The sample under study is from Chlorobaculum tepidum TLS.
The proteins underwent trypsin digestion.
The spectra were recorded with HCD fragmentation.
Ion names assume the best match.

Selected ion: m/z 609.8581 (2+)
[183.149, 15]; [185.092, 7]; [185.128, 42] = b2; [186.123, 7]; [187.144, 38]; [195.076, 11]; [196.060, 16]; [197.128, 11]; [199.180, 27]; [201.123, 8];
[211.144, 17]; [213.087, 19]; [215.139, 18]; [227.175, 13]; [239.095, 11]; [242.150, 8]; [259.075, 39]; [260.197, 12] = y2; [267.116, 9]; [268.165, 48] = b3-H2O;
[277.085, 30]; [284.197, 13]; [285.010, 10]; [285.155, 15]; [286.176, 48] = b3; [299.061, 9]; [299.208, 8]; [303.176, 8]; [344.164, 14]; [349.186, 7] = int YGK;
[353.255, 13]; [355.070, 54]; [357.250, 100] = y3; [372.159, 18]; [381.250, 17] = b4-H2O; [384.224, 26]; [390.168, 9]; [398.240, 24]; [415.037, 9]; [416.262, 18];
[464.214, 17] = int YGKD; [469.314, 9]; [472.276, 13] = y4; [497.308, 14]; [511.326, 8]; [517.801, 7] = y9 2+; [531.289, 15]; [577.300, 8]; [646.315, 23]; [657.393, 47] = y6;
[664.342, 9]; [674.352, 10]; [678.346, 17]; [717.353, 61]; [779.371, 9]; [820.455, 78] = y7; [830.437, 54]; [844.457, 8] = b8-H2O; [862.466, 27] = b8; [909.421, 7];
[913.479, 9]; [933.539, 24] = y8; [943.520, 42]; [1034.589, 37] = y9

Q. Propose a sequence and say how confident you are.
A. ALTLYGKDPLK (prob. 0.99)
Likely interfering peptide: EM(+15.99)ILADDIAGR/2 at m/z 610.30, with b2 (277.085), y3 (303.176), b3 (390.168), y4 (416.262), y5 (531.289), y6 (646.315), y7 (717.353), y8 (830.437), y9 (943.520)